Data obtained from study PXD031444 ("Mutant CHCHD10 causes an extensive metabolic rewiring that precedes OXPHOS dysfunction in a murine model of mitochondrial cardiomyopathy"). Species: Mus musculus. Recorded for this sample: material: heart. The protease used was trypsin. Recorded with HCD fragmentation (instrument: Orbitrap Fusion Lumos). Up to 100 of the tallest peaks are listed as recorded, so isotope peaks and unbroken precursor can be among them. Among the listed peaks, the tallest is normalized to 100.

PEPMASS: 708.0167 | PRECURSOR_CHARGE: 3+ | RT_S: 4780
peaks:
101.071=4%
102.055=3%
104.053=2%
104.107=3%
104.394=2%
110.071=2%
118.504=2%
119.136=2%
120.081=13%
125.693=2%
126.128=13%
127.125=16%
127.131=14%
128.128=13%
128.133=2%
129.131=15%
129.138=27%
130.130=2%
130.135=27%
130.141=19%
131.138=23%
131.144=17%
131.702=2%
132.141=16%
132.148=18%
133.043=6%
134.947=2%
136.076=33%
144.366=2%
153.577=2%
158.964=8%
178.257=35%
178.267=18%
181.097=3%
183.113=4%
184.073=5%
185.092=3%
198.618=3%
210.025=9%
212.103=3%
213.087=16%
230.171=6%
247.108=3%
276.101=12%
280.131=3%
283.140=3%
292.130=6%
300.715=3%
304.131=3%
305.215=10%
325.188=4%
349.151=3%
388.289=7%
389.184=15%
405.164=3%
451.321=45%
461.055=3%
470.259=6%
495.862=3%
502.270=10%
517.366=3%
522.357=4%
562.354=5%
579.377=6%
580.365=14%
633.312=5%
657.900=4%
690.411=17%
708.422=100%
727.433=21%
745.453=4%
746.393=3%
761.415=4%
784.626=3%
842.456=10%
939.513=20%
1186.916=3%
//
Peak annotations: 451.321 y1; 580.365 y2; 727.433 y3; 842.456 y4; 939.513 y5; 470.259 y5^2+; 276.101 b2; 389.184 b3; 502.270 b4; 633.312 b5; 746.393 b6; 562.354 y2-H2O; 212.103 b2-CH4SO; 325.188 b3-CH4SO; 185.092 int(PD-CO); 213.087 int(PD); 405.164 int(MLC(cam)); 101.071 imm Q; 102.055 imm E; 104.053 imm M; 120.081 imm F; 133.043 imm C(cam); 136.076 imm Y; 305.215 tag ion; 126.128 tag reporter; 127.125 tag reporter; 127.131 tag reporter; 128.128 tag reporter; 128.133 tag reporter; 129.131 tag reporter; 129.138 tag reporter; 130.130 tag reporter; 130.135 tag reporter; 130.141 tag reporter; 131.138 tag reporter; 131.144 tag reporter; 132.141 tag reporter; 132.148 tag reporter
Candidate: M(ox)QLIMLC(cam)YNPDFEK(tmtpro)
Certainty: very high, 99%
Error: +0.6 ppm
Bond coverage: 10 of 13
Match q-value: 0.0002
Protein match: Glutathione S-transferase Mu 1 (Gstm1, P10649)
Protein positions: 109-122
Taxon: Mus musculus
Observed mass: 2121.028 Da
Residues whose order the peaks leave open: M1-Q2, C7-N9